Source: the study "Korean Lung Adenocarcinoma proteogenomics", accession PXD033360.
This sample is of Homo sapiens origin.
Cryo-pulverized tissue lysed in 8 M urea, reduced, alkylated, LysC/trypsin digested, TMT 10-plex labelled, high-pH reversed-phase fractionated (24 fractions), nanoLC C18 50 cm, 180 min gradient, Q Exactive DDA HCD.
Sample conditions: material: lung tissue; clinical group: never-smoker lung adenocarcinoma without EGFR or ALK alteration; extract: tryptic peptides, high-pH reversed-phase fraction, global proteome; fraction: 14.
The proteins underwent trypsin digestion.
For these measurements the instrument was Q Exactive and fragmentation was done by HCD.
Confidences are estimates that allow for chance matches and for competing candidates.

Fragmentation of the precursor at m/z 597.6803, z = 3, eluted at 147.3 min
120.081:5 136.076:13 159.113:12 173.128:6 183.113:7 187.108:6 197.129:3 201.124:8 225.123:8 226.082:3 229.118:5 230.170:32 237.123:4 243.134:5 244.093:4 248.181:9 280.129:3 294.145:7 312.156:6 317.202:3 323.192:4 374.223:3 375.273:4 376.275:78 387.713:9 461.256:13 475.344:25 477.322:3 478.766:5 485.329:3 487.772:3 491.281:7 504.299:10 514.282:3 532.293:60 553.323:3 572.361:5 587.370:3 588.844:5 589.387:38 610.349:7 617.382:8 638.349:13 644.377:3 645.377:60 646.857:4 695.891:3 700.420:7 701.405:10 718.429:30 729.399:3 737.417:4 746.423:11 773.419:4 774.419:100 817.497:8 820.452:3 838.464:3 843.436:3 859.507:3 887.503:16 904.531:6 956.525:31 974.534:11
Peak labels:
ion	m/z
SV-CO internal	159.113
LS-CO internal	173.128
LS-H2O internal	183.113
SV internal	187.108
LS internal	201.124
LE-H2O internal	225.123
EN-H2O internal	226.082
VE internal	229.118
tag ion	230.170
LE internal	243.134
EN internal	244.093
b1	317.202
b2	374.223
y1	376.275
b3	461.256
y2	475.344
a4	504.299
b4-H2O	514.282
b4	532.293
y3-NH3	572.361
y3	589.387
a5	617.382
b5	645.377
y4-H2O	700.420
y4-NH3	701.405
y4	718.429
y12-NH3++	729.399
a6	746.423
b6	774.419
y5	817.497
a7	859.507
b7	887.503
y6	904.531
b8-H2O	956.525
b8	974.534
What it could be:
* [+229.1629]-SGSALELSVENVK[+229.1629] [99%]
PTMs: a TMT 6/10/11-plex tag on the N-terminus and a TMT 6/10/11-plex tag on K13
Mass error: -0.0 ppm
Explained intensity: 81%
Bond coverage: 12 of 12
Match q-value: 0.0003
Protein: Protein phosphatase 1B (PPM1B, O75688)
Protein's organism: Homo sapiens
Neutral mass: 1790.019 Da
Order not shown by the fragments: none